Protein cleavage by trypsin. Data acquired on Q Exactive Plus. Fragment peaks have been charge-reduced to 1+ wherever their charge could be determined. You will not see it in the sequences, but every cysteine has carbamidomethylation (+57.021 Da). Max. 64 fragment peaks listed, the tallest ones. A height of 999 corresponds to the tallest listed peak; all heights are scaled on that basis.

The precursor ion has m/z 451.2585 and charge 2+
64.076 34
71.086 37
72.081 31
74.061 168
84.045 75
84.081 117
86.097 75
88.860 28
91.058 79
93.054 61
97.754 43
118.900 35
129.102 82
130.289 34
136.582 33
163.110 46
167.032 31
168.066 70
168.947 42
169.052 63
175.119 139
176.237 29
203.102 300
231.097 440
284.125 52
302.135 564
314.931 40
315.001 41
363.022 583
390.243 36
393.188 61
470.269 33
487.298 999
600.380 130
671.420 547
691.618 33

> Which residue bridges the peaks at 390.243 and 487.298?
The gap comes to 97.055. The residue that fits is proline (P), residue mass 97.053.

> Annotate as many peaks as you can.
y1 +R = 175.119, y3 +SK = 390.243, y4 +P = 487.298, y5 +I = 600.380, y6 +A = 671.420, b2 +TE = 231.097, b3 +A = 302.135, y4-NH3 = 470.269, b3-H2O = 284.125, a1 = 74.061, a2 = 203.102, imm(E-H2O) = 84.045, imm(K-NH3) = 84.081, imm(L/I) = 86.097

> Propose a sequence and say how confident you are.
1. TEAIPSKR | 99%

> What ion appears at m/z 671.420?
m/z 671.420 is y6: the last 6 residues (AIPSKR), charge 1+.

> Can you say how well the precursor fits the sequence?
Calculated m/z: 451.2587; error: -0.5 ppm.

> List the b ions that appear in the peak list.
b2 and b3.

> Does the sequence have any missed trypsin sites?
Yes: after K7 (1 in all).